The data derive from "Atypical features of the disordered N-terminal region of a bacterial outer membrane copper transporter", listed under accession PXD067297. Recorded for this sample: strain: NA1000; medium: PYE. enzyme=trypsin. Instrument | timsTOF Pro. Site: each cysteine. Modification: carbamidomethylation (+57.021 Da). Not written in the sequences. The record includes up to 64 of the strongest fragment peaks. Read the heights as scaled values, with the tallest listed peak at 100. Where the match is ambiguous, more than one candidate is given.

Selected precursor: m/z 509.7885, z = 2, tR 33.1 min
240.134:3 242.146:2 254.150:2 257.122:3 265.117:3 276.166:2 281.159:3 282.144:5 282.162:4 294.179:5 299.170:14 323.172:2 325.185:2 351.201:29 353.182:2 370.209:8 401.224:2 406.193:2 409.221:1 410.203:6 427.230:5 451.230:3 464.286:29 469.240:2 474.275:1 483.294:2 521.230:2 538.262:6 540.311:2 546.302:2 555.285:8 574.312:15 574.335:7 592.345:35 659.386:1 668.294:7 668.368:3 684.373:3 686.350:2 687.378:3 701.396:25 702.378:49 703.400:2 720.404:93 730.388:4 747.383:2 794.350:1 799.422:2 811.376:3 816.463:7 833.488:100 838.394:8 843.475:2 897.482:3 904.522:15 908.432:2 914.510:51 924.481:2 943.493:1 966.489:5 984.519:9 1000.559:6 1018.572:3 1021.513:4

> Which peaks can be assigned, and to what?
* 294.179 = y2
* 351.201 = y3
* 464.286 = y4
* 592.345 = y5
* 720.404 = y6
* 833.488 = y7
* 904.522 = y8
* 299.170 = b3
* 427.230 = b4
* 555.285 = b5
* 668.368 = b6
* 816.463 = y7-17
* 281.159 = b3-18
* 282.144 = b3-17
* 409.221 = b4-18
* 410.203 = b4-17
* 538.262 = b5-17
* 257.122 = internal QQ
* 370.209 = internal LQQ
* 483.294 = internal LQQI

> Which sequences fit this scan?
1) NALQQIGFK, probability 0.99

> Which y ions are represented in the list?
y2, y3, y4, y5, y6, y7 and y8.